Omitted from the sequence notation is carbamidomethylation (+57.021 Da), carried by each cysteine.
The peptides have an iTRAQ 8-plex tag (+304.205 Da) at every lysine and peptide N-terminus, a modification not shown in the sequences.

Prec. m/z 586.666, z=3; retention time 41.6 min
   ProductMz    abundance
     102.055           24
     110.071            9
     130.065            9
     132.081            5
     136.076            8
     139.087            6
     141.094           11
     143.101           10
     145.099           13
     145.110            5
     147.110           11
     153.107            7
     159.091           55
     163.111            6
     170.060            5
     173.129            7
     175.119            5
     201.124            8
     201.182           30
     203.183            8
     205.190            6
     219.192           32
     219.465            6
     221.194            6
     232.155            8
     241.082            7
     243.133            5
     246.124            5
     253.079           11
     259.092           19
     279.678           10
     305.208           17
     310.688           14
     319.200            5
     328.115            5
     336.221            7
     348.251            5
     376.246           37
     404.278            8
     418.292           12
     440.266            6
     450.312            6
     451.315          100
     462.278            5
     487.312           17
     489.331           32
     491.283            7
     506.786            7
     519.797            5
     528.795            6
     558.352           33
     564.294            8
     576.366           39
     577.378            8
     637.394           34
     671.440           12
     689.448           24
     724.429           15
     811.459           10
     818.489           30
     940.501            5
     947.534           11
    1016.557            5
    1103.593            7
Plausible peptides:
#1 AISLEESSWK	99%
Modifications: only the fixed ones; Chemical formula: C65[13C]14H128N18[15N]2O24; Calculated mass: 1756.9821 Da; Share of listed intensity explained: 60%; Backbone bonds with an ion: 9 of 9; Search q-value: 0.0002; Protein match: Uncharacterized protein (C7M84_017598, A0A3R7QE14); Residues the ladder does not order: none
Labelled peaks: y1+ +K at 451.315, y2+ +W at 637.394, y2++ at 319.200, y3+ +S at 724.429, y4+ +S at 811.459, y5+ +E at 940.501, b1+ +A at 376.246, b2+ +I at 489.331, b3+ +S at 576.366, b4+ +L at 689.448, b5+ +E at 818.489, b6+ +E at 947.534, y2-NH3++ at 310.688, b3-H2O+ at 558.352, b4-H2O+ at 671.440, b7-H2O+ at 1016.557, b8-H2O+ at 1103.593, a1+ at 348.251, int. IS-CO at 173.129, int. IS at 201.124, int. EE-H2O at 241.082, int. LE at 243.133, int. EE at 259.092, immonium E at 102.055, immonium W at 159.091

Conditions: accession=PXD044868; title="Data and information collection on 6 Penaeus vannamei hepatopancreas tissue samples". Source species: Penaeus vannamei. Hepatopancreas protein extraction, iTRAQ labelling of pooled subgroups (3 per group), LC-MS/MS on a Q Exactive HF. The sample: material: hepatopancreas; treatment: white spot syndrome virus infection; time: 12 h post infection. The proteins had been digested by trypsin. Spectra were acquired on Q Exactive HF.